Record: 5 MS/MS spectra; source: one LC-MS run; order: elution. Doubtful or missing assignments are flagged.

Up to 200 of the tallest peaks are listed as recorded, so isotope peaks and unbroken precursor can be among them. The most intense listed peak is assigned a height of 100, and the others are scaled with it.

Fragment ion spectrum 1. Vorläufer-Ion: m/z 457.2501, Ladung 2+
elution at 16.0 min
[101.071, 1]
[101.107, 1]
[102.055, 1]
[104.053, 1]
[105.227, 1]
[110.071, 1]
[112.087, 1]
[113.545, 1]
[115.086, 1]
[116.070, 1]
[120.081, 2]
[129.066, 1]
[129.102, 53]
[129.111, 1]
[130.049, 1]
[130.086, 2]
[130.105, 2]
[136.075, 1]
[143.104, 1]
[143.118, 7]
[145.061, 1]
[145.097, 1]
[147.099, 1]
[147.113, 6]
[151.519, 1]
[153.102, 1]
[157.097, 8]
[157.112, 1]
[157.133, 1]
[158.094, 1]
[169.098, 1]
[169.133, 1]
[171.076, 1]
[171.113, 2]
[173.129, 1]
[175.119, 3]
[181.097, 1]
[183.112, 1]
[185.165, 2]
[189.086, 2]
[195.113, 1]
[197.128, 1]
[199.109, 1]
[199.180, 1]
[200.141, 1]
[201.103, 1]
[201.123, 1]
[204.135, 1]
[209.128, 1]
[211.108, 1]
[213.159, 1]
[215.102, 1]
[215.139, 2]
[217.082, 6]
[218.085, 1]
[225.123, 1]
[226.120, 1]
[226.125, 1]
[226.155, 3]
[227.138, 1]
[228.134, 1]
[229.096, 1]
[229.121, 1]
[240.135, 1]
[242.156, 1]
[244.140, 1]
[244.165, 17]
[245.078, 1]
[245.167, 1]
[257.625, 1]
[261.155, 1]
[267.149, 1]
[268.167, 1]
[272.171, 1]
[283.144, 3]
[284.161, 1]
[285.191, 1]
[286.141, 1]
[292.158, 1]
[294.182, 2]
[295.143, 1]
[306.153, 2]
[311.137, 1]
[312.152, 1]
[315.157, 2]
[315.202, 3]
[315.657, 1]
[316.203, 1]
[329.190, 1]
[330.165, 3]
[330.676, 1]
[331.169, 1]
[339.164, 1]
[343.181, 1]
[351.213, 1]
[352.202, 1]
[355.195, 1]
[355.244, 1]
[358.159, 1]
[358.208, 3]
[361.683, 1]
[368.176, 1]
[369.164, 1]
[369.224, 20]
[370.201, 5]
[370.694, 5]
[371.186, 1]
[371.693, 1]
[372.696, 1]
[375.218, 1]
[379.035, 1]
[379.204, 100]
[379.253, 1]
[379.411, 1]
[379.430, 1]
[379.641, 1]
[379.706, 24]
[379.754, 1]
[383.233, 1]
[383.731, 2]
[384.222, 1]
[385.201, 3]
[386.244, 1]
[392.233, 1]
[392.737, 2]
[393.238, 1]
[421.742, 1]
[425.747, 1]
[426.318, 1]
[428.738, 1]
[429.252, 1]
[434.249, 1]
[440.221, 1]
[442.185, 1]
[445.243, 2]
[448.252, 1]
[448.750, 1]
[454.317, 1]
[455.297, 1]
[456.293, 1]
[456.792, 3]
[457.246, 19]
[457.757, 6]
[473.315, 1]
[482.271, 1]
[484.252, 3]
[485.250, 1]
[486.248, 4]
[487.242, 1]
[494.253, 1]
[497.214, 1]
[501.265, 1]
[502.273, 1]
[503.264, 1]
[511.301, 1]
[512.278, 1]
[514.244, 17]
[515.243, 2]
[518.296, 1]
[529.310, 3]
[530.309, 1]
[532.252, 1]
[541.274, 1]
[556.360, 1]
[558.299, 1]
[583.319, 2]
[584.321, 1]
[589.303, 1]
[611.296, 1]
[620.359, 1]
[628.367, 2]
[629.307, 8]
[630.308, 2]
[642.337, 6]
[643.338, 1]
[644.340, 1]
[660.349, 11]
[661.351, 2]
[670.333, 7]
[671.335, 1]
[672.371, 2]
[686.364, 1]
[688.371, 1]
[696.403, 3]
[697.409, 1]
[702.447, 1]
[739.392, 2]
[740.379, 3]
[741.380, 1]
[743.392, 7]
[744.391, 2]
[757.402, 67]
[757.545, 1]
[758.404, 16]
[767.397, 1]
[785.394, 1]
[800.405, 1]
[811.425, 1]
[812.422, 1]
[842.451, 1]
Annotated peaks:
175.119  y1
272.171  y2
369.224  y3
484.252  y4
583.319  y5
696.403  y6
811.425  y7
217.082  b2
330.165  b3
158.094  y1-NH3
351.213  y3-H2O
312.152  b3-H2O
189.086  a2
112.087  immonium R-NH3
218.085  b2 isotope
331.169  b3 isotope
584.321  y5 isotope
697.409  y6 isotope
812.422  y7 isotope
Suggested sequence: TDLVDPPR via the M+1 peak (confidence 0.55)

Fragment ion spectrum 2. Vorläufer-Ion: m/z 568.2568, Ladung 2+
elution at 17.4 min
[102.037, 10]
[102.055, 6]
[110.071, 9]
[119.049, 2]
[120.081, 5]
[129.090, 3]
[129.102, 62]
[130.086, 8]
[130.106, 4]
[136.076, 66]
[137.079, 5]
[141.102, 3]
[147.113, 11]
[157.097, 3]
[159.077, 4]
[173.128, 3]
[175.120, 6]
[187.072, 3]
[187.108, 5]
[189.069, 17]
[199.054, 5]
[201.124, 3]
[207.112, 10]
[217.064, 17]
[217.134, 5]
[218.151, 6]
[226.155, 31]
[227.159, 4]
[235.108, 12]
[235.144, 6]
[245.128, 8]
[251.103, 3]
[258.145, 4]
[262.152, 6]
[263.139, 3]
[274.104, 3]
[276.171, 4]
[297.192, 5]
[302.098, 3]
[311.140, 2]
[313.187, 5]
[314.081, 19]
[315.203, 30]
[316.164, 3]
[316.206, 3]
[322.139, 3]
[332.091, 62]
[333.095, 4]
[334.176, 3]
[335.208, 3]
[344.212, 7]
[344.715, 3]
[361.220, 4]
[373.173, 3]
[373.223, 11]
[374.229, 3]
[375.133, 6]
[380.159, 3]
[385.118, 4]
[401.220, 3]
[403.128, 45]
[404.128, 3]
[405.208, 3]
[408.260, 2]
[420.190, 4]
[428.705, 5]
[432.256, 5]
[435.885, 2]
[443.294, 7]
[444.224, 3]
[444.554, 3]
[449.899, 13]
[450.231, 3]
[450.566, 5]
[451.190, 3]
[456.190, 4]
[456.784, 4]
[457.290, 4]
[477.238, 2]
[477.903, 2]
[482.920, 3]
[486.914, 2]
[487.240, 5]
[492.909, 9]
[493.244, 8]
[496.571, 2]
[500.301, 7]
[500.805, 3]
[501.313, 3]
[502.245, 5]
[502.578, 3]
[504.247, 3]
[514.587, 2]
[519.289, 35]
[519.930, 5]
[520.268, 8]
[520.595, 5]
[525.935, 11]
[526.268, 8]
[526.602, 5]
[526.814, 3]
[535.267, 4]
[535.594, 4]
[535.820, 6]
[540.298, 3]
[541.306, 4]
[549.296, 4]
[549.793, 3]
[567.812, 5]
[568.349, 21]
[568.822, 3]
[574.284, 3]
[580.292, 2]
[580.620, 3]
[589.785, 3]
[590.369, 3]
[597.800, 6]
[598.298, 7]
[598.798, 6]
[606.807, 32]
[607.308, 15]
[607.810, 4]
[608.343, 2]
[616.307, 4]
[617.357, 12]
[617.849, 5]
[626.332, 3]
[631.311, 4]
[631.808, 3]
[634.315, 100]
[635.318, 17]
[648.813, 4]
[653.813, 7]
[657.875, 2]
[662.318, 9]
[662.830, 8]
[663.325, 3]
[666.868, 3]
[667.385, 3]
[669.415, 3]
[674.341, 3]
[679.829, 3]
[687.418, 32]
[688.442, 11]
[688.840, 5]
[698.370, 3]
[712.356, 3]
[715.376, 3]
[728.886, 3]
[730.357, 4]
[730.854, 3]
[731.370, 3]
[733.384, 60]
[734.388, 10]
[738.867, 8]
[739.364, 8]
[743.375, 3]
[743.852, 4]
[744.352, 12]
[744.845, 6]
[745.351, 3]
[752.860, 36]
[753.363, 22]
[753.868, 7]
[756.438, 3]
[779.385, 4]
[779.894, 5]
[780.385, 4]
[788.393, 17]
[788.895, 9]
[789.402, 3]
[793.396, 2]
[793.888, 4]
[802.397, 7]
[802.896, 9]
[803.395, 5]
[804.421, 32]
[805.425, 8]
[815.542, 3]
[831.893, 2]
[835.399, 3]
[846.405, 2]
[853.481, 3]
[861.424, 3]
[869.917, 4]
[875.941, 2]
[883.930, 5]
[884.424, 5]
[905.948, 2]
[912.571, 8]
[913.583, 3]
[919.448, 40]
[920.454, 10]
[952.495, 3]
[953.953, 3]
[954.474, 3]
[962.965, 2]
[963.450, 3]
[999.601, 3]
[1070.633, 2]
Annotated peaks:
175.120  y1
262.152  y2
361.220  y3
432.256  y4
519.289  y5
634.315  y6
733.384  y7
804.421  y8
919.448  y9
217.064  b2
332.091  b3
403.128  b4
245.128  y2-NH3
616.307  y6-H2O
715.376  y7-H2O
199.054  b2-H2O
314.081  b3-H2O
385.118  b4-H2O
102.037  a1
189.069  a2
375.133  a4
258.145  int SAV
274.104  int SDA
373.173  int SDAV
333.095  b3 isotope
404.128  b4 isotope
635.318  y6 isotope
734.388  y7 isotope
805.425  y8 isotope
920.454  y9 isotope
Suggested sequence: [Delta:H(2)C(2)]-CSDAVDSAVSR (confidence 0.85)
PTMs: an acetaldehyde adduct on the N-terminus; Matched intensity: 34%

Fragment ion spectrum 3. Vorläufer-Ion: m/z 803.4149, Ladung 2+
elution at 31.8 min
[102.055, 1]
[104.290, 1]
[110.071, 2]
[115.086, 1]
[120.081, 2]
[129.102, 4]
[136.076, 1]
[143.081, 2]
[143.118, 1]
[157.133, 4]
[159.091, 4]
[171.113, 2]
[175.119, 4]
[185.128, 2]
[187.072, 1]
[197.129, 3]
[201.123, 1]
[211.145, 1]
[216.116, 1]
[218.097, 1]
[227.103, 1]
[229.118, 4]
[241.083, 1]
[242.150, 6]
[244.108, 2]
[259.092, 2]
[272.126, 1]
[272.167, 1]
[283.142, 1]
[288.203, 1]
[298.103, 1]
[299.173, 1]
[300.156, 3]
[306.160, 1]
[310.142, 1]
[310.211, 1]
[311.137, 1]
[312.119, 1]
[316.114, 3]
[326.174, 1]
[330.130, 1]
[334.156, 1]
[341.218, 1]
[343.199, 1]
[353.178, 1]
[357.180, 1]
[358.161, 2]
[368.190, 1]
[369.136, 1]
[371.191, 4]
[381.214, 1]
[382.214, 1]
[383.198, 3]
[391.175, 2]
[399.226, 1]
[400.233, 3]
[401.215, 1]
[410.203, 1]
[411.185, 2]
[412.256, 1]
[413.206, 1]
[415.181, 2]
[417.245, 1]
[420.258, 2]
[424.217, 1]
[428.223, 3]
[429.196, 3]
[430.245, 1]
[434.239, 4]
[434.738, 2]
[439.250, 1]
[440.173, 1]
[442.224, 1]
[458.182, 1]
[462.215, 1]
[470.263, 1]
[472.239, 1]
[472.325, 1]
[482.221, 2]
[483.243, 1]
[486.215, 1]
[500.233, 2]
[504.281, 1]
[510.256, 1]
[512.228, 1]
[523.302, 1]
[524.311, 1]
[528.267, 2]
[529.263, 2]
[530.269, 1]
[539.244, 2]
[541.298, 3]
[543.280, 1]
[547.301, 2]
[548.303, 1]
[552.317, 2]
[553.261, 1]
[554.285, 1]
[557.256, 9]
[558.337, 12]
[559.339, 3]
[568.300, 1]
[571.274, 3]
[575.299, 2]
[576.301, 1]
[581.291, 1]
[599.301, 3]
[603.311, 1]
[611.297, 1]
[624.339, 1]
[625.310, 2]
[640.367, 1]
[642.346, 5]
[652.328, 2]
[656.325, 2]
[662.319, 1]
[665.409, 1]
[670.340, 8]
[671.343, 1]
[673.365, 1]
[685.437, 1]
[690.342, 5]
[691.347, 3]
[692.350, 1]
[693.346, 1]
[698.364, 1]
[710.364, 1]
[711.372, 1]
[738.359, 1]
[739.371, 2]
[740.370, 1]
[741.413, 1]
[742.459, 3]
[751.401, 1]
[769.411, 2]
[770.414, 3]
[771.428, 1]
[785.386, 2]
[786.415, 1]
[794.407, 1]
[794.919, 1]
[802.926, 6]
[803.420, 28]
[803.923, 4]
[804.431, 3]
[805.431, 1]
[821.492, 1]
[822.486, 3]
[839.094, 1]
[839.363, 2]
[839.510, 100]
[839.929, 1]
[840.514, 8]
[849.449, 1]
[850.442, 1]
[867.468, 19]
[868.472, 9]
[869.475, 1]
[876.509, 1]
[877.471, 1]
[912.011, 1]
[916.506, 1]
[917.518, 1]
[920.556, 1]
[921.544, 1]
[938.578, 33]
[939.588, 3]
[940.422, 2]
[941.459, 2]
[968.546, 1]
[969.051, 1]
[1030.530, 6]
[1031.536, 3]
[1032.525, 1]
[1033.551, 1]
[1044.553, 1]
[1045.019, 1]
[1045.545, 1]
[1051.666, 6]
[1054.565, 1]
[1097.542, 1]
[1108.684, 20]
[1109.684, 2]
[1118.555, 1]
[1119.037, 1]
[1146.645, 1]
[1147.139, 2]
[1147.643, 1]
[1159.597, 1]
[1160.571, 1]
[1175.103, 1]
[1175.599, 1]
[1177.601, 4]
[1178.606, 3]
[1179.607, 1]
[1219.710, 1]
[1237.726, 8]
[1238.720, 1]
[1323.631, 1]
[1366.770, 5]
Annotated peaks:
558.337  y5
673.365  y6
770.414  y7
867.468  y8
434.239  y8++
1030.530  y9
1177.601  y10
185.128  b2
242.150  b3
575.299  b5
738.359  b6
129.102  y1-H2O
849.449  y8-H2O
850.442  y8-NH3
1159.597  y10-H2O
1160.571  y10-NH3
157.133  a2
547.301  a5
710.364  a6
794.407  prec-NH3++
120.081  immonium F
136.076  immonium Y
159.091  immonium W
434.738  y8++ isotope
548.303  a5 isotope
559.339  y5 isotope
576.301  b5 isotope
711.372  a6 isotope
868.472  y8 isotope
869.475  y8 2nd isotope
1031.536  y9 isotope
1178.606  y10 isotope
1179.607  y10 2nd isotope
Suggested sequence: ALGWFYPPDPASRK via the M+1 peak (confidence 0.99)
PTMs: none; Formula: C77H109N19O19; Matched intensity: 19%

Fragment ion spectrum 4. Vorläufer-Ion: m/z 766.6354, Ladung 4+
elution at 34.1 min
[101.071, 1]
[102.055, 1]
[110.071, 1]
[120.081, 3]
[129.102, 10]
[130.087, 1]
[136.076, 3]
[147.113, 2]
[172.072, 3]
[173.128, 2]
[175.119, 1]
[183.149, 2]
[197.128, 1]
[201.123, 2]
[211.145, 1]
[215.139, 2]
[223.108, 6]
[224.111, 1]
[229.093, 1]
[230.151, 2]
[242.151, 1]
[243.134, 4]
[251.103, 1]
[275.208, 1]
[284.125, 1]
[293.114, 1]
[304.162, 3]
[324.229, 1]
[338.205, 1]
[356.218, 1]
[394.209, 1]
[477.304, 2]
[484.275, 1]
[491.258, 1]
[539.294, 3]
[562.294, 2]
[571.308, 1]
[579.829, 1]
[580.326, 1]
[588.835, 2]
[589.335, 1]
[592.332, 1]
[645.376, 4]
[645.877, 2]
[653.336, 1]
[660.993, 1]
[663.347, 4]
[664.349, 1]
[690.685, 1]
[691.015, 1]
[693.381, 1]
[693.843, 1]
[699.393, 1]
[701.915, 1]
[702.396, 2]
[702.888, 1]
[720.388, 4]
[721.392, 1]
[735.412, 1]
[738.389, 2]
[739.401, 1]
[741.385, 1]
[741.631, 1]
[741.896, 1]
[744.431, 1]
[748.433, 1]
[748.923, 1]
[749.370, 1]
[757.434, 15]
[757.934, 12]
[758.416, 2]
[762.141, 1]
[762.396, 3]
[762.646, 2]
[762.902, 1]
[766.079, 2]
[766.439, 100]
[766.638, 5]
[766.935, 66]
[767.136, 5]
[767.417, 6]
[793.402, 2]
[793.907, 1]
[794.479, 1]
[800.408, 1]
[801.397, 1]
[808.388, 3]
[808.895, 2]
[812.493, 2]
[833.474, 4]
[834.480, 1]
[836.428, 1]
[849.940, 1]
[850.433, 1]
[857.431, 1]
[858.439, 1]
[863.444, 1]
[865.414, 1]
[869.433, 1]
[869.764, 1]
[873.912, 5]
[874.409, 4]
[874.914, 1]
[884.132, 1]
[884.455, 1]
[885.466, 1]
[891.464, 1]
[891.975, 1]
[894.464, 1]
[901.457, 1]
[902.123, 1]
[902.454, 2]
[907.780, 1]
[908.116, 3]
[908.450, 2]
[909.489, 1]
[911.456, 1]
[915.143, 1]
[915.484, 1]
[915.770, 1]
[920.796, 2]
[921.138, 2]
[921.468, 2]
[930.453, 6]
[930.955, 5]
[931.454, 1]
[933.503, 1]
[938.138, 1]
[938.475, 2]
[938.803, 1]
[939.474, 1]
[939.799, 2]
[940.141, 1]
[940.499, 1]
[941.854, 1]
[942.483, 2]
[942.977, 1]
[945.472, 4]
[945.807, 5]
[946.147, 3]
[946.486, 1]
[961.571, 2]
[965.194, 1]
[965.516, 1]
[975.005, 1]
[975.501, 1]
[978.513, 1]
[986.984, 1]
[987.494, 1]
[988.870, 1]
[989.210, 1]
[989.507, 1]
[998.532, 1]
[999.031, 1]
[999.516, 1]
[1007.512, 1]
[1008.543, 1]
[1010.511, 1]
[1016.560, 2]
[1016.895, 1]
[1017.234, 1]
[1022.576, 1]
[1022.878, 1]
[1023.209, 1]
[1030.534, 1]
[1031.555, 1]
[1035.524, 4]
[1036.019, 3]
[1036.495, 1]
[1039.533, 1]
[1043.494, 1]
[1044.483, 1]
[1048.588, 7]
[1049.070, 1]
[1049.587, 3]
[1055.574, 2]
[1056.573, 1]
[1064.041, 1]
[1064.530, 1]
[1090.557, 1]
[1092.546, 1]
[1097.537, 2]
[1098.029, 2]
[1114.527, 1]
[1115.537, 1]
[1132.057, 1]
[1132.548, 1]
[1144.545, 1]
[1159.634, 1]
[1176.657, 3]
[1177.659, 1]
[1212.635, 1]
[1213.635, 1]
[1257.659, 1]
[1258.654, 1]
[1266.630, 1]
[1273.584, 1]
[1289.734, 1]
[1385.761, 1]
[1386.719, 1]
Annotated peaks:
147.113  y1
539.294  y5
653.336  y6
800.408  y7
857.431  y8
1043.494  y10
1114.527  y11
869.433  y16++
938.138  y25+++
251.103  b2
663.347  b11++
975.005  b16++
1010.511  b17++
1132.057  b20++
129.102  y1-H2O
130.087  y1-NH3
201.123  y2-NH3
223.108  a2
102.055  immonium E
110.071  immonium H
120.081  immonium F
136.076  immonium Y
224.111  a2 isotope
858.439  y8 isotope
938.475  y25+++ isotope
938.803  y25+++ 2nd isotope
975.501  b16++ isotope
1115.537  y11 isotope
Suggested sequence: SYYEEVLSVRVHPEFLAGEGFNPSHAK via the M+1 peak (confidence 0.85)
PTMs: none; Formula: C140H204N36O42; Matched intensity: 10%

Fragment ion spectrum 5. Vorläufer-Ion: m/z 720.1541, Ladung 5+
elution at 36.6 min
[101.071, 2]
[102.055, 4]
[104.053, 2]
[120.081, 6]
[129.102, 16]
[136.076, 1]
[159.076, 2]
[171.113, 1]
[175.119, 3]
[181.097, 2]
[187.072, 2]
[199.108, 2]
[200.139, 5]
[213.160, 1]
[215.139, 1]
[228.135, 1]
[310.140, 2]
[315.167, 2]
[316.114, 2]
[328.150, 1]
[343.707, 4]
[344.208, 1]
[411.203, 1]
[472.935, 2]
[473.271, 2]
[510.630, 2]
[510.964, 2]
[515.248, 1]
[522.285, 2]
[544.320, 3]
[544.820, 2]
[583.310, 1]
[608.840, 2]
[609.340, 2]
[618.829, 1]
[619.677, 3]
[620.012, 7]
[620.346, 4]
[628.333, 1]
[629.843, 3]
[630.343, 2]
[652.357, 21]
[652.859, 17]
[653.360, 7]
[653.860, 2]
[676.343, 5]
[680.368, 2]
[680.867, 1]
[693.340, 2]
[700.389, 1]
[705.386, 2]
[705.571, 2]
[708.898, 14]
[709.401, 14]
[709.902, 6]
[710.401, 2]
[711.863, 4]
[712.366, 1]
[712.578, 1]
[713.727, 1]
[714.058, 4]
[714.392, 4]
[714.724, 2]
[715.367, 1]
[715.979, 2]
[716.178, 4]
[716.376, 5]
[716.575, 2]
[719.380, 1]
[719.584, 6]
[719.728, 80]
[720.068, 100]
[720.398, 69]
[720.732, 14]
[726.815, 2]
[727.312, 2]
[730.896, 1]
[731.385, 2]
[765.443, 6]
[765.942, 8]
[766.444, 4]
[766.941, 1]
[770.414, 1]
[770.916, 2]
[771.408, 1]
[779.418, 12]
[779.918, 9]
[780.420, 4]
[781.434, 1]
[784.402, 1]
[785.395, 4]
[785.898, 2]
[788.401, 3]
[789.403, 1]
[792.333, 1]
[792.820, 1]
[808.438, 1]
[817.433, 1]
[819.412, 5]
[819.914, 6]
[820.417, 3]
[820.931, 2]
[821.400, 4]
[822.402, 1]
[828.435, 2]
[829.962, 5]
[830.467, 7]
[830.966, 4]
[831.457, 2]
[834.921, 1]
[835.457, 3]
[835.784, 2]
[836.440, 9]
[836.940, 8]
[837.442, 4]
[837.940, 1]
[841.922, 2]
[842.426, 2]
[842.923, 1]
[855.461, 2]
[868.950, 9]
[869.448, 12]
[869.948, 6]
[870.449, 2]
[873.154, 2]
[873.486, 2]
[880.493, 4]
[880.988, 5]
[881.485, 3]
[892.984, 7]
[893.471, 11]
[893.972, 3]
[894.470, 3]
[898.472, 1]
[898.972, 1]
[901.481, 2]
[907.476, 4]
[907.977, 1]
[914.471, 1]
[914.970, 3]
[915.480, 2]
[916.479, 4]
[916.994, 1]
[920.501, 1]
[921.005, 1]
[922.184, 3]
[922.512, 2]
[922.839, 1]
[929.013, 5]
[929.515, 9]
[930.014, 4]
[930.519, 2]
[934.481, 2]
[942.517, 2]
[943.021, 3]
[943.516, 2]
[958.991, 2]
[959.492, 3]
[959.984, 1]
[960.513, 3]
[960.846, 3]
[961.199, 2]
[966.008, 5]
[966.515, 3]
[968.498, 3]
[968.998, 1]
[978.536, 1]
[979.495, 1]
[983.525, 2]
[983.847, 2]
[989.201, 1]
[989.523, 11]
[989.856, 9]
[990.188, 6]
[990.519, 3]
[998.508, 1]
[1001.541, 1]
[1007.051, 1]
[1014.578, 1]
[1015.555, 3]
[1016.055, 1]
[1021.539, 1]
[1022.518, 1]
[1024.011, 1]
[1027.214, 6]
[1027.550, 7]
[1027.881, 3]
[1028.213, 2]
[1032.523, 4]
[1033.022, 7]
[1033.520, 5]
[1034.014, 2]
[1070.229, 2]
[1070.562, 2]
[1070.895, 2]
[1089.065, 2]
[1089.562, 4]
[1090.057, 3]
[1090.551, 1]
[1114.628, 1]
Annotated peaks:
175.119  y1
629.843  y10++
680.368  y11++
730.896  y12++
779.418  y13++
836.440  y14++
892.984  y15++
942.517  y16++
693.340  b5
821.400  b6
411.203  b6++
934.481  b7
726.815  b12++
792.333  b13++
770.414  y13-H2O++
916.479  b7-H2O
101.071  immonium Q
102.055  immonium E
104.053  immonium M
120.081  immonium F
136.076  immonium Y
630.343  y10++ isotope
680.867  y11++ isotope
727.312  b12++ isotope
770.916  y13-H2O++ isotope
779.918  y13++ isotope
780.420  y13++ 2nd isotope
822.402  b6 isotope
836.940  y14++ isotope
837.442  y14++ 2nd isotope
837.940  y14++ 3rd isotope
943.021  y16++ isotope
943.516  y16++ 2nd isotope
Suggested sequence: MERYLQLCADDNMQVINPTTPAQYFHALRR via the M+2 peak (confidence 0.70) / MERYLQLCADDN[Deamidated]MQVINPTTPAQYFHALRR via the M+1 peak (confidence 0.10) / MERYLQLCADDNMQ[Deamidated]VINPTTPAQYFHALRR via the M+1 peak (confidence 0.10)

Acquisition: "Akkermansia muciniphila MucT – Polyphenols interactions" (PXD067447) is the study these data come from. This sample is of Akkermansia muciniphila ATCC BAA-835 origin. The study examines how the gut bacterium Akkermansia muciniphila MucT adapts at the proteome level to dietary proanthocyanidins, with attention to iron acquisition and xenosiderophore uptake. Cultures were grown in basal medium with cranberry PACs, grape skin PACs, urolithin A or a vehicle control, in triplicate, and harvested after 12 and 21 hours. Conditions of this sample: strain: MucT (ATCC BAA-835); material: cells; medium: basal medium; treatment: vehicle control; time: 21 h. Digestion: trypsin. Which instrument and fragmentation? Orbitrap Exploris 480 and HCD.